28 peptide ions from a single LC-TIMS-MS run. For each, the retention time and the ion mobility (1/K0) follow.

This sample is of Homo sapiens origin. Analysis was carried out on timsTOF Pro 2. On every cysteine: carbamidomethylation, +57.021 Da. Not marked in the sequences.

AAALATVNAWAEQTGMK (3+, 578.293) RT 74.4 min; 1/K0 = 0.867
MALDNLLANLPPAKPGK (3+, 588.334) RT 82.0 min; 1/K0 = 0.870
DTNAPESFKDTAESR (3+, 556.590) RT 37.7 min; 1/K0 = 0.865
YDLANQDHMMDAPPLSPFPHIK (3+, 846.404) RT 77.2 min; 1/K0 = 1.010
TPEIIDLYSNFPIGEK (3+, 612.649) RT 91.5 min; 1/K0 = 0.849
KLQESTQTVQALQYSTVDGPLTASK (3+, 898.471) RT 67.3 min; 1/K0 = 1.122
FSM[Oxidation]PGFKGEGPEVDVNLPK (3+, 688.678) RT 66.3 min; 1/K0 = 0.922
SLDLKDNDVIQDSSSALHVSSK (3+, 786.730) RT 64.9 min; 1/K0 = 1.004
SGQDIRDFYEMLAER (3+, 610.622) RT 81.7 min; 1/K0 = 0.849
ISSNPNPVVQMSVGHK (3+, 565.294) RT 49.7 min; 1/K0 = 0.878
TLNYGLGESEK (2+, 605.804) RT 50.2 min; 1/K0 = 0.926
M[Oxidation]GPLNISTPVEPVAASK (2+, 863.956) RT 67.2 min; 1/K0 = 1.115
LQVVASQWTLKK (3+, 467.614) RT 57.8 min; 1/K0 = 0.743
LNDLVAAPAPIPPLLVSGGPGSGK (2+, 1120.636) RT 92.8 min; 1/K0 = 1.266
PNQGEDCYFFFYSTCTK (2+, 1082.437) RT 79.7 min; 1/K0 = 1.209
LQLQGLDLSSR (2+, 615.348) RT 67.4 min; 1/K0 = 0.965
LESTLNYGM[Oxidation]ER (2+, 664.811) RT 43.5 min; 1/K0 = 0.972
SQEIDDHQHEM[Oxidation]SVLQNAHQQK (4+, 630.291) RT 30.2 min; 1/K0 = 0.916
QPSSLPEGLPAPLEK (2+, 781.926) RT 69.3 min; 1/K0 = 1.074
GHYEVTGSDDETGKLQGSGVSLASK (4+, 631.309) RT 49.8 min; 1/K0 = 0.939
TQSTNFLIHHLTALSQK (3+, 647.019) RT 63.3 min; 1/K0 = 0.920
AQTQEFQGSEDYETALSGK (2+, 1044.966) RT 59.1 min; 1/K0 = 1.190
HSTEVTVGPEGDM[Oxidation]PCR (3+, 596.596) RT 34.6 min; 1/K0 = 0.873
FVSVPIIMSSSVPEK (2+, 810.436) RT 81.1 min; 1/K0 = 1.073
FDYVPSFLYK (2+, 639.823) RT 83.2 min; 1/K0 = 0.949
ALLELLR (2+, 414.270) RT 73.0 min; 1/K0 = 0.818
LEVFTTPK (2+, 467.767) RT 54.0 min; 1/K0 = 0.835
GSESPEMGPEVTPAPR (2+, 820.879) RT 48.9 min; 1/K0 = 1.052